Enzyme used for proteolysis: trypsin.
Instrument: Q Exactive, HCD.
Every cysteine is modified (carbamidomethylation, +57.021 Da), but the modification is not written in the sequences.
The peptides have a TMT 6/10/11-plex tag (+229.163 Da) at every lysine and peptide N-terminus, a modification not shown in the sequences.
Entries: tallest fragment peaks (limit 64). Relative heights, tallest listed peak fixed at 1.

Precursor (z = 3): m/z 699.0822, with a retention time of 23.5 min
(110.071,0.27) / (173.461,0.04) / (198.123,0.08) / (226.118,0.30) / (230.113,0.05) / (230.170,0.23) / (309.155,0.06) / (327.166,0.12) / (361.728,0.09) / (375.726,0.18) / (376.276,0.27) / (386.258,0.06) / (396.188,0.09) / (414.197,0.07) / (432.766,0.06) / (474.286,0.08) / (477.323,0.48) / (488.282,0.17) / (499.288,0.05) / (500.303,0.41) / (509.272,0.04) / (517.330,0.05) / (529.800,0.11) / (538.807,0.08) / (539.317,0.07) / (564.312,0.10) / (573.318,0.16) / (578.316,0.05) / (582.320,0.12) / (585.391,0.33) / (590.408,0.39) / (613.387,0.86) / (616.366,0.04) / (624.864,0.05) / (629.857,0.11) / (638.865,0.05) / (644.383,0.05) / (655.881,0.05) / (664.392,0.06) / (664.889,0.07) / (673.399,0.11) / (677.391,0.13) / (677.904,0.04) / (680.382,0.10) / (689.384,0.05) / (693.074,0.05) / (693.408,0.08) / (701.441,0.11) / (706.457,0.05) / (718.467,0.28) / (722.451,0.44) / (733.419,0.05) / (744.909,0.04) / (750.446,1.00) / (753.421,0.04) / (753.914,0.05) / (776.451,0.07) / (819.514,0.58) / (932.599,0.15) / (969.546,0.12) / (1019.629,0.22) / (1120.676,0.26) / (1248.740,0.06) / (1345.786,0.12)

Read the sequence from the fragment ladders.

Neutral mass 2094.225 Da (precursor m/z 699.0822, 3+).

From a start of water plus a proton (19.018), the y ions read from the C-terminal end:
y1 376.276: +357.258 = K(+229.16)
y2 477.323: +101.047 = T
y3 590.408: +113.085 = L/I
y4 718.467: +128.059 = Q
y5 819.514: +101.047 = T
y6 932.599: +113.085 = L/I
y7 1019.629: +87.030 = S
y8 1120.676: +101.047 = T
y9 1248.740: +128.064 = Q
y10 1345.786: +97.046 = P
Step from the final y ion to the whole peptide (MH+): 749.45 = residues left unassigned

b fragments, read from the N-terminus, starting with one proton (1.007):
b? 386.258: +385.251 = a gap consistent with R, or G + V, after taking off the terminal +229.16
b? 500.303: +114.045 = N
b? 613.387: +113.084 = L/I
b? 750.446: +137.059 = H

That gives {385.251}NLHPQTSLTQLTK; these steps do not settle the rest. Read L as L or I.

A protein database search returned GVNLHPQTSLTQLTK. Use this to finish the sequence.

385.251 Da is [TMT6plex]-GV, whose residues add up to 385.253.
Whole peptide: calculated 2094.220 Da, measured 2094.225.

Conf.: secure, 99%
Fragment annotation: 750.45 = b5 | 613.39 = b4 | 819.51 = y5 | 477.32 = y2 | 722.45 = a5 | 500.30 = b3 | 590.41 = y3 | 585.39 = a4 | 226.12 = internal PQ | 718.47 = y4 | 376.28 = y1 | 110.07 = Imm-H | 1120.68 = y8 | 230.17 = whole tag | 1019.63 = y7 | 375.73 = b5(2+) | 488.28 = b7(2+) | 573.32 = b9-H2O(2+) | 932.60 = y6 | 582.32 = b9(2+) | 1345.79 = y10 | 327.17 = internal PQT | 673.40 = y10(2+) | 701.44 = y4-NH3 | 629.86 = b10-H2O(2+) | 529.80 = b8-H2O(2+) | 680.38 = b11-H2O(2+) | 538.81 = b8(2+) | 693.41 = precursor-NH3(3+) | 198.12 = internal PQ-CO | 414.20 = internal PQTS | 664.89 = y10-NH3(2+) | 386.26 = b2 | 309.16 = internal PQT-H2O | 1248.74 = y9 | 664.39 = y10-H2O(2+) | 689.38 = b11(2+) | 693.07 = precursor-H2O(3+) | 638.87 = b10(2+) | 230.11 = internal QT | 733.42 = b5-NH3 | 753.42 = b12(2+) | 744.91 = b12-NH3(2+)